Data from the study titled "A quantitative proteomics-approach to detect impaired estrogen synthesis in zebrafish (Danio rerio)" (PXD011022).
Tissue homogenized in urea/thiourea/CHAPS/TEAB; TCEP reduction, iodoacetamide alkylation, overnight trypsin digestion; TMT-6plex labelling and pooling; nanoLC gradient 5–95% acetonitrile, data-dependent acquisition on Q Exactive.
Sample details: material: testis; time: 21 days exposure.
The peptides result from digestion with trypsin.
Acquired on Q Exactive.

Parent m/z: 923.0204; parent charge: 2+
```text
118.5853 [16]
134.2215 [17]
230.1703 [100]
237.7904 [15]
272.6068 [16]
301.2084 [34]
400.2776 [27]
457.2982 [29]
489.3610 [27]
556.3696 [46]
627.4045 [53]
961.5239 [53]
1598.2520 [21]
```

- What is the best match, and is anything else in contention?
  [+229.1629]-AVGVAWAPMEDLK[+229.1629]
Confidence: 0.99

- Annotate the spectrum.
  489.3610 = y2; 961.5239 = y6; 301.2084 = b1; 400.2776 = b2; 457.2982 = b3; 556.3696 = b4; 627.4045 = b5; 230.1703 = tag ion

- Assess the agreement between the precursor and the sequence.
  The calculated value is m/z 923.0209, and the resulting error is -0.5 ppm.